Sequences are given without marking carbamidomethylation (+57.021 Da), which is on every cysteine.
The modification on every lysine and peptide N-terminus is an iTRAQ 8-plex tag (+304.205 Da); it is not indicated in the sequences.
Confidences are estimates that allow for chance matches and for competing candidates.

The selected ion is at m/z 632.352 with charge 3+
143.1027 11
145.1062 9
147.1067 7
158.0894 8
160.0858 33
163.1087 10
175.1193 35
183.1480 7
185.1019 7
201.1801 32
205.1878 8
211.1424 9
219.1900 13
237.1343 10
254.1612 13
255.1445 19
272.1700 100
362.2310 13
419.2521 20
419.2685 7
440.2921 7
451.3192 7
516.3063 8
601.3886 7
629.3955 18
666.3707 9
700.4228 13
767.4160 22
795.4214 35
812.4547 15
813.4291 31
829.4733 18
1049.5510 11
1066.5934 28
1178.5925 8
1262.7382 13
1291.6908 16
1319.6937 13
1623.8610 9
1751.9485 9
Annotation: 175.12 is y1 +R, 272.17 is y2 +P, 813.43 is y7, 1066.59 is y9 +PR, 767.42 is y14²⁺, 362.23 is b1 +G, 419.25 is b2 +G, 516.31 is b3 +P, 629.40 is b4 +L, 700.42 is b5 +A, 829.47 is b6 +E, 1623.86 is b13, 812.45 is b13²⁺, 158.09 is y1-NH3, 254.16 is y2-H2O, 255.14 is y2-NH3, 795.42 is y7-H2O, 1049.55 is y9-NH3, 1178.59 is y10-NH3, 183.15 is int. PL-CO, 211.14 is int. PL
Match: GGPLAEPRPLMAEPR
Assignment confidence: secure, 99%
Modifications: only the fixed ones | Chemical formula: C76[13C]7H139N24[15N]O23S | Share of listed intensity explained: 66% | Bonds covered: 9 of 14 | Taxon: Mus musculus | Order not shown by the fragments: P7-R8, P9-E13

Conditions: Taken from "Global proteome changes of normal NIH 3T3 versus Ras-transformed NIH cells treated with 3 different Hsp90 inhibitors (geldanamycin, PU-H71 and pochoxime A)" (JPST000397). The specimen is from Mus musculus. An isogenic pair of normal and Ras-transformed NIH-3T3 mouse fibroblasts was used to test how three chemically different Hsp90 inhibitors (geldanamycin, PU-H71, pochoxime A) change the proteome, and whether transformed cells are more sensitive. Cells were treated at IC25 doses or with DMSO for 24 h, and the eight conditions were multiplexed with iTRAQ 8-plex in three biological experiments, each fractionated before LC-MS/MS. Conditions of this sample: material: cultured fibroblast cells; time: 24 h treatment; medium: DMEM with 10% fetal bovine serum; mixed in run: normal NIH-3T3 and Ras-transformed NIH-3T3 cells treated with vehicle (DMSO), geldanamycin, PU-H71 or pochoxime A. The peptides result from digestion with trypsin. Tandem mass spectra were obtained on TripleTOF 5600.